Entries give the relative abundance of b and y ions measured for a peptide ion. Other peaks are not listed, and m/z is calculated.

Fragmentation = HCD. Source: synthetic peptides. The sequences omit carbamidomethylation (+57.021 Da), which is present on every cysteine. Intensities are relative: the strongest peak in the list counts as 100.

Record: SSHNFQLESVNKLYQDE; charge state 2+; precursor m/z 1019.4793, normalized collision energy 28
BEGIN PEAKS
{148.060, 12.7} y1
{263.087, 9.2} y2
{312.130, 52.3} b3
{391.146, 51.1} y3
{426.173, 63.9} b4
{554.209, 42.9} y4
{573.242, 62.5} b5
{667.293, 14.3} y5
{686.336, 9.2} b12 2+
{701.300, 58.3} b6
{742.878, 51.6} b13 2+
{795.388, 28.7} y6
{814.384, 53.1} b7
{824.410, 44.5} b14 2+
{888.439, 60.4} b15 2+
{909.431, 46.7} y7
{932.447, 83.3} y15 2+
{943.427, 76.0} b8
{945.953, 100.0} b16 2+
{975.963, 8.8} y16 2+
{1008.500, 13.9} y8
{1030.459, 22.8} b9
{1095.532, 55.7} y9
{1129.527, 25.8} b10
{1224.574, 34.5} y10
{1243.570, 30.3} b11
{1337.658, 33.1} y11
{1371.665, 21.9} b12
{1465.717, 21.2} y12
{1484.749, 37.9} b13
{1612.785, 19.1} y13
{1647.812, 28.6} b14
{1726.828, 16.7} y14
END PEAKS

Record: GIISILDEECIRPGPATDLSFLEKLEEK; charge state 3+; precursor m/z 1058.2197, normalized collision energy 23
BEGIN PEAKS
{147.113, 3.7} y1
{171.113, 13.8} b2
{276.155, 2.9} y2
{284.197, 22.0} b3
{371.229, 23.4} b4
{484.313, 18.4} b5
{518.282, 2.8} y4
{518.290, 2.8} y8 2+
{597.397, 10.1} b6
{618.348, 2.6} y10 2+
{646.377, 5.5} y5
{700.366, 2.4} b12 2+
{726.385, 2.5} y12 2+
{775.420, 2.6} y6
{841.467, 2.8} b8
{887.467, 27.2} y16 2+
{965.518, 35.7} y17 2+
{970.509, 5.4} b9
{1022.060, 9.7} y18 2+
{1102.075, 17.0} y19 2+
{1122.604, 5.0} y9
{1166.596, 18.6} y20 2+
{1231.118, 21.6} y21 2+
{1235.688, 5.6} y10
{1243.624, 5.1} b11
{1288.631, 83.3} y22 2+
{1345.173, 100.0} y23 2+
{1399.725, 10.5} b12
{1401.715, 20.3} y24 2+
{1445.231, 38.2} y25 2+
{1501.773, 9.1} y26 2+
{1773.927, 9.1} y16
END PEAKS

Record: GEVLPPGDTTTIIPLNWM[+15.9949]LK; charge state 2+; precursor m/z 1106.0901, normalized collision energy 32
BEGIN PEAKS
{147.113, 4.3} y1
{187.071, 23.9} b2
{260.197, 4.3} y2
{286.140, 49.7} b3
{399.224, 4.0} b4
{407.232, 5.4} y3
{496.277, 2.8} b5
{593.312, 7.0} y4
{707.354, 5.0} y5
{765.378, 4.3} b8
{781.418, 2.0} y13 2+
{820.439, 1.4} y6
{858.455, 2.5} y15 2+
{906.982, 100.0} y16 2+
{917.491, 38.3} y7
{1030.575, 9.7} y8
{1068.521, 1.2} b11
{1143.659, 3.1} y9
{1244.707, 2.9} y10
{1294.689, 1.6} b13
{1345.755, 2.2} y11
{1446.802, 2.1} y12
{1618.851, 1.7} y14
{1618.869, 1.7} b16
{1715.904, 5.5} y15
{1812.956, 9.1} y16
END PEAKS

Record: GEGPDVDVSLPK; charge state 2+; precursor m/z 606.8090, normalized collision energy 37
BEGIN PEAKS
{147.113, 12.1} y1
{187.071, 18.3} b2
{244.093, 5.1} b3
{244.166, 100.0} y2
{357.250, 8.3} y3
{444.282, 13.5} y4
{485.266, 13.3} y9 2+
{513.777, 1.0} y10 2+
{543.350, 14.4} y5
{658.377, 29.2} y6
{757.445, 15.2} y7
{872.472, 22.6} y8
{969.525, 3.0} y9
{1026.547, 5.1} y10
END PEAKS

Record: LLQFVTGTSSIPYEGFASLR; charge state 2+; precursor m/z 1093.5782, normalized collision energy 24
BEGIN PEAKS
{175.119, 2.8} y1
{227.175, 2.2} b2
{288.203, 1.4} y2
{355.234, 11.9} b3
{375.235, 3.7} y3
{446.272, 3.4} y4
{502.302, 11.2} b4
{593.341, 1.2} y5
{601.371, 15.6} b5
{650.362, 7.9} y6
{702.419, 8.2} b6
{759.440, 4.0} b7
{779.405, 2.7} y7
{793.396, 0.9} y15 2+
{860.488, 8.6} b8
{916.465, 1.6} y17 2+
{942.468, 1.7} y8
{947.520, 5.7} b9
{980.494, 4.1} y18 2+
{1034.552, 2.6} b10
{1037.036, 0.6} y19 2+
{1039.521, 100.0} y9
{1147.636, 5.1} b11
{1152.605, 10.4} y10
{1239.637, 13.1} y11
{1326.669, 17.2} y12
{1407.752, 0.3} b13
{1427.717, 8.9} y13
{1484.738, 24.0} y14
{1536.794, 0.3} b14
{1585.786, 35.2} y15
{1593.816, 0.4} b15
{1684.854, 7.6} y16
{1831.922, 4.8} y17
{1959.981, 0.3} y18
END PEAKS